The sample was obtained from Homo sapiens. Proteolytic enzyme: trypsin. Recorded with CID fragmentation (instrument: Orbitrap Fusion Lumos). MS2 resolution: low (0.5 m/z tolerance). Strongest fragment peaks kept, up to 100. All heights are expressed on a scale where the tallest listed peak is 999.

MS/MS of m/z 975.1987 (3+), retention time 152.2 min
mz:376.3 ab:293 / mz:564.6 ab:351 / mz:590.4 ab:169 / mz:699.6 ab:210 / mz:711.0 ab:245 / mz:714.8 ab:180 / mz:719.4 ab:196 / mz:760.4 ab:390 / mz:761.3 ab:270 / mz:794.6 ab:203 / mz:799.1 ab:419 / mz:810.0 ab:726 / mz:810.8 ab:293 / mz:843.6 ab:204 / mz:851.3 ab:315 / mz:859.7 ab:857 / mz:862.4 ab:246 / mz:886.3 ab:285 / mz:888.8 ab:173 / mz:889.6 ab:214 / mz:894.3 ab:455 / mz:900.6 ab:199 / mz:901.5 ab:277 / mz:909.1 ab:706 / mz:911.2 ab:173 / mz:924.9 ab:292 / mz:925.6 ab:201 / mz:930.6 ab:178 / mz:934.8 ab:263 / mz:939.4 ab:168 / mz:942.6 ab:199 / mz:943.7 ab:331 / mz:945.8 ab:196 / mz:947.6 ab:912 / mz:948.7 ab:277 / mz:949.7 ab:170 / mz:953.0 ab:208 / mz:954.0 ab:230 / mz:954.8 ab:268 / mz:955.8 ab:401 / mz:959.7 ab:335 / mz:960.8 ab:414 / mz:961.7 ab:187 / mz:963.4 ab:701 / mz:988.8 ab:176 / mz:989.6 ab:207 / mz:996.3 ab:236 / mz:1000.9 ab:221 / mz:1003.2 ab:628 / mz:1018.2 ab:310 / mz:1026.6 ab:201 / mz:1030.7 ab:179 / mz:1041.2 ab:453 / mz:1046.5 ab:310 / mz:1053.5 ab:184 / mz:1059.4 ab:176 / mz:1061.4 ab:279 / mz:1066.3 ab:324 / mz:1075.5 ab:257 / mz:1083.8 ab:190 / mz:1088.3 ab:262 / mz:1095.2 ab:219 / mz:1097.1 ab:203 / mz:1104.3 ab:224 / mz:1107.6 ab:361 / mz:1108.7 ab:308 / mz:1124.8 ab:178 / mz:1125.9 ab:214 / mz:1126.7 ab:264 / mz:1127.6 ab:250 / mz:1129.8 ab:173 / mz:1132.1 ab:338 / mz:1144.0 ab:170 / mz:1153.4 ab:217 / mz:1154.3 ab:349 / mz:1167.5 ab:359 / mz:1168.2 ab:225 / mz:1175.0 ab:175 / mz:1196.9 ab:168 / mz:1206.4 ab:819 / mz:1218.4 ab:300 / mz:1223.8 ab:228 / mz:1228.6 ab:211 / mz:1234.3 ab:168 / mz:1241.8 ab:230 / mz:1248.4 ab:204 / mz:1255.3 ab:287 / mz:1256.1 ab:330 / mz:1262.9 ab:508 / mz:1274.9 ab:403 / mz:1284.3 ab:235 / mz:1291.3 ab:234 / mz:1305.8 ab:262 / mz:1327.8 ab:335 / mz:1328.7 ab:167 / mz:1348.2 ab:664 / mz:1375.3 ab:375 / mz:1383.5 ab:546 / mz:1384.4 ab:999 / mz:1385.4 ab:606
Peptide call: no peptide assigned